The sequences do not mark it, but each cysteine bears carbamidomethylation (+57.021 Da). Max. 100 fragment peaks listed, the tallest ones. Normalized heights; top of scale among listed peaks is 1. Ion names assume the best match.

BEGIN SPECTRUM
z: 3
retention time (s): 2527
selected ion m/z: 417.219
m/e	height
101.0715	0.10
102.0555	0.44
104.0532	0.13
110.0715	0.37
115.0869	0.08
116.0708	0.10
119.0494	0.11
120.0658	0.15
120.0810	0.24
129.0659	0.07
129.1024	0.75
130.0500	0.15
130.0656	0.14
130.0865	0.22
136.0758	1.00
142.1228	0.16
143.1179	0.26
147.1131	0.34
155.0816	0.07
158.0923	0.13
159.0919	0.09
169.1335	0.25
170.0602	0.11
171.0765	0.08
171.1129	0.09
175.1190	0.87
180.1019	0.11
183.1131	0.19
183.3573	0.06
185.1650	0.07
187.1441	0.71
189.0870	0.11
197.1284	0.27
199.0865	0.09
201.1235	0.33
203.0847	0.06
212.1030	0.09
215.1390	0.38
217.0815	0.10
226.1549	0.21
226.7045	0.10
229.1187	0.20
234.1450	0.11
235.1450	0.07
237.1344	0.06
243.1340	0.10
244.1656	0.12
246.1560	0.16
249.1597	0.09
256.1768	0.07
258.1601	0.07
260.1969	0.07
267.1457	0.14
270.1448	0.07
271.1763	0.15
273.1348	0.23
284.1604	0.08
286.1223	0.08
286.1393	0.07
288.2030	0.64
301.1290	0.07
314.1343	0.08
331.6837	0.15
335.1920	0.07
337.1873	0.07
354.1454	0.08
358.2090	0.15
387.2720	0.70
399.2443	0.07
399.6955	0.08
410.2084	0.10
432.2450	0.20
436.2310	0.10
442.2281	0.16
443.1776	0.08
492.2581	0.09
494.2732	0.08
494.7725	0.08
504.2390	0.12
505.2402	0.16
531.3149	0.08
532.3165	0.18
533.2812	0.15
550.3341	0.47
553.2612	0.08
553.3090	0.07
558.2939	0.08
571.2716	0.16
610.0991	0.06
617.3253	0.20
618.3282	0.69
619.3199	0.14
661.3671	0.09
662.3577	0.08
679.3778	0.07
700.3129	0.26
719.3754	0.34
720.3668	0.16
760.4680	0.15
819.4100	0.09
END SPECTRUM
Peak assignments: y1 +R (175.1190), y2 +I (288.2030), y3 +V (387.2720), y4 +Y (550.3341), y5 +E (679.3778), b2 +KP (226.1549), b4 +SE (442.2281), b5 +E (571.2716), b5 2+ (286.1393), b6 +E (700.3129), y1-NH3 (158.0923), y2-NH3 (271.1763), y5-H2O (661.3671), y8-NH3 2+ (504.2390), b5-H2O (553.2612), int(PSE) (314.1343), int(PSEE) (443.1776), imm E (102.0555), imm Y (136.0758)
Sequence: KPSEEEYVIR
Chance of being right: 99%
Next best: -
Formula: C55H88N14O19 | Backbone bonds with an ion: 7 of 9 | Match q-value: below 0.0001 | Source protein: Rho guanine nucleotide exchange factor 6 (ARHGEF6, Q15052) | Taxon: Homo sapiens | Order not fixed by the main ion series: K1-P2, S3-E4

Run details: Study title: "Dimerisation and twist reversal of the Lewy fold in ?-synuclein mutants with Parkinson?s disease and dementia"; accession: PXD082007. Sample species: Homo sapiens. Recorded for this sample: material: brain; extract: sarkosyl-insoluble fraction; clinical group: Parkinson's disease; method: label-free LC-MS/MS, Q Exactive Plus. Protease used: trypsin. Peptide fragmentation: HCD.